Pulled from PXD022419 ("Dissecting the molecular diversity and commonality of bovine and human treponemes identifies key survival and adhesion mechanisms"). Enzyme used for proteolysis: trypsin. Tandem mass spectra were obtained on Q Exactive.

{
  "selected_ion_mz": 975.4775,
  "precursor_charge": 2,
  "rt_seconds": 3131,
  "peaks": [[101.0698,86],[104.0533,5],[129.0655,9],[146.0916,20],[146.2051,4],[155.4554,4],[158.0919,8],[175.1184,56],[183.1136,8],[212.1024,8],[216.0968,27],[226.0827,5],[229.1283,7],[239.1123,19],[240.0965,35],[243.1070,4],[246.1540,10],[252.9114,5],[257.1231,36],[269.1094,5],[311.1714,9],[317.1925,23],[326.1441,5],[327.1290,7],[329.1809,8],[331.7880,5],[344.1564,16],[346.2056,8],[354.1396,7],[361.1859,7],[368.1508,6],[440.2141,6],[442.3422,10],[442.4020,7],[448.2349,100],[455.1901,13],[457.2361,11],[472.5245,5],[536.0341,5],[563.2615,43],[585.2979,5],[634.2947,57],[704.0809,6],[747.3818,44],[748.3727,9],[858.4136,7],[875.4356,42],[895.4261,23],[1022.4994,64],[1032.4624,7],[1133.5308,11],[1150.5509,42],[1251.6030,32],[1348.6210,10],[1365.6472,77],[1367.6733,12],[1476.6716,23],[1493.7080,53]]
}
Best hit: ISQQQNTQFQLADMAAR
Chance of being right: 99%
Chemical formula: C81H132N26O28S
Theoretical neutral mass: 1948.9425 Da
Precursor error: -1.1 ppm
Share of listed intensity explained: 79%
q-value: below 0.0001
From protein: Cyclohex-1-ene-1-carbonyl-CoA dehydrogenase (HMPREF9195_00088, A0AA87THK4)
Position in protein: 280-296
Order not shown by the fragments: I1-Q3
Fragment ions:
448.2349  y4+
101.0698  immonium Q
1365.6472  y12+
1022.4994  y9+
634.2947  y6+
175.1184  y1+
1493.7080  y13+
747.3818  y7+
563.2615  y5+
1150.5509  y10+
875.4356  y8+
257.1231  internal-QQ
1251.6030  y11+
216.0968  internal-SQ
1476.6716  y13-NH3+
317.1925  y3+
344.1564  internal-SQQ
457.2361  b4+
1133.5308  y10-NH3+
1348.6210  y12-NH3+
246.1540  y2+
311.1714  b3-H2O+
329.1809  b3+
158.0919  y1-NH3+
183.1136  b2-H2O+
858.4136  y8-NH3+
229.1283  y2-NH3+
440.2141  b4-NH3+
104.0533  immonium M
585.2979  b5+
326.1441  internal-SQQ-H2O
243.1070  internal-QN